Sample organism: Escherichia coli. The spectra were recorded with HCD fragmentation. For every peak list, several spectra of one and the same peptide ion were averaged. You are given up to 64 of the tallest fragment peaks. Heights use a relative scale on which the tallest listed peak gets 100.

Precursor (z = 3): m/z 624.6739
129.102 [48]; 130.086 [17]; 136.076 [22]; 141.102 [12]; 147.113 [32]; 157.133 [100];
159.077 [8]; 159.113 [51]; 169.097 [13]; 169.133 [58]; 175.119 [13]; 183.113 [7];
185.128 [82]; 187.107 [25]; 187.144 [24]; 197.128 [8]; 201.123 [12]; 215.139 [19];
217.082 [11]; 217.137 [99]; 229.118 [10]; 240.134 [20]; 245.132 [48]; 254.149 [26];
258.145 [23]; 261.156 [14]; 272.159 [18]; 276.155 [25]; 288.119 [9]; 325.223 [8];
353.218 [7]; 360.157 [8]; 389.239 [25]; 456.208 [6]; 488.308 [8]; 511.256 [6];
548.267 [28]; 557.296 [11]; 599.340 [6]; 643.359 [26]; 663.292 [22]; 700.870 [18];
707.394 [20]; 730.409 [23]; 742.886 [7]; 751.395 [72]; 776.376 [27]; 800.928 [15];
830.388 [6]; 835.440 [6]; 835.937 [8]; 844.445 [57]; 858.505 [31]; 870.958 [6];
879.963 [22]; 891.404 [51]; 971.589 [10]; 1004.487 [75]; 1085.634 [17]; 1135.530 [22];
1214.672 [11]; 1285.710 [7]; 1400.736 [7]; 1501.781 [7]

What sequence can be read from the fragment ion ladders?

Precursor m/z = 624.6739, charge = 3+, neutral mass = 1871.000 Da.

y ladder from the C-terminus, baseline water + proton = 19.018:
y1 147.113: +128.095 = K
y2 276.155: +129.042 = E
y3 389.239: +113.084 = L/I
y4 488.308: +99.069 = V
y6 730.409: +242.101 = possibly N + Q (order not shown)
y7 858.505: +128.096 = K
y8 971.589: +113.084 = L/I
y9 1085.634: +114.045 = N
y10 1214.672: +129.038 = E
y11 1285.710: +71.038 = A
y12 1400.736: +115.026 = D
y13 1501.781: +101.045 = T
The whole peptide (MH+) lies 370.23 above the last y ion, matching a stretch of undetermined residues

In the b series, reading runs from the N-terminus and begins at a proton (1.007):
b2 185.128: +184.121 = possibly A + L/I (order not shown)
b3 272.159: +87.031 = S

From b 272.159, y 1501.781 and the neutral mass: 99.07 = V

Combined: <gap 184.121>SVTDAENLK<gap 242.101>VLEK. These steps give only the mass of each gap. L is written for L/I.

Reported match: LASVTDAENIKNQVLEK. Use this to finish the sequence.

184.121: LA, 184.121 by calculation
242.101: NQ, 242.102 by calculation
Calculated mass 1871.000 Da; observed 1871.000 Da.

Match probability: 99%
Annotation: y1-H2O (129.10); y1-NH3 (130.09); y1 (147.11); a2 (157.13); internal AS (159.08); internal SV-CO (159.11); internal SV-H2O (169.10); internal VT-H2O (183.11); b2 (185.13); internal SV (187.11); internal VT (201.12); internal TD (217.08); b3-H2O (254.15); y2-H2O (258.15); b3 (272.16); y2 (276.16); internal TDA (288.12); b4-H2O (353.22); y3 (389.24); y4 (488.31); y5-NH3 (599.34); y11^2 (643.36); y12^2 (700.87); y6 (730.41); y13-NH3^2 (742.89); y13^2 (751.40); y14^2 (800.93); y15-H2O^2 (835.44); y15-NH3^2 (835.94); y15^2 (844.45); y7 (858.51); y16-H2O^2 (870.96); y16^2 (879.96); y8 (971.59); y9 (1085.63); y10 (1214.67); y11 (1285.71); y12 (1400.74); y13 (1501.78)